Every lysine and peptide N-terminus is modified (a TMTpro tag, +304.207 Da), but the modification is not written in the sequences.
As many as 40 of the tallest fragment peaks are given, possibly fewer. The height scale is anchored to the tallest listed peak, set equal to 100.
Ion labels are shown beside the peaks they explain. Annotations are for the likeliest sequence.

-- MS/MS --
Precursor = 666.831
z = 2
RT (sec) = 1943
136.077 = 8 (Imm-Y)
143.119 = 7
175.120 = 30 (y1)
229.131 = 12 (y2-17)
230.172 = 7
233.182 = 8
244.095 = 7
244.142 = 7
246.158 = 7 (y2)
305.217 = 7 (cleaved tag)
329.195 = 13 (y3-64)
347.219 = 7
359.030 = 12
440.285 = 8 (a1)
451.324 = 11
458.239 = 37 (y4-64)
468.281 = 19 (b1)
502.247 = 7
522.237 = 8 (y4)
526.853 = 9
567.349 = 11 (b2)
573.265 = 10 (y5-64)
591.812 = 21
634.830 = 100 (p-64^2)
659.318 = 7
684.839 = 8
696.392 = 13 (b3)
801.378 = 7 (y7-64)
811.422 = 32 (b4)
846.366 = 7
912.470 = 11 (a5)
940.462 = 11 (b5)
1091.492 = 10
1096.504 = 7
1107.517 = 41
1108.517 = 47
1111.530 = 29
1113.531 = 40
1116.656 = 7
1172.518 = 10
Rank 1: YVEDEM[+15.9949]AR (99%)
Chemical formula: C50[13C]7H90N12[15N]2O20S | Theoretical neutral mass: 1331.6352 Da | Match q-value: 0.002 | From protein: Structural maintenance of chromosomes flexible hinge domain-containing protein 1 (Smchd1, Q6P5D8) | Order not shown by the fragments: none

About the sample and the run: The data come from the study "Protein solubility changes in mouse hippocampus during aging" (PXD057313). organism=Mus musculus. Sample details: run type: fraction series; material: hippocampus; fraction: 20. Enzyme used for proteolysis: trypsin. These are HCD spectra acquired on Orbitrap Exploris 480.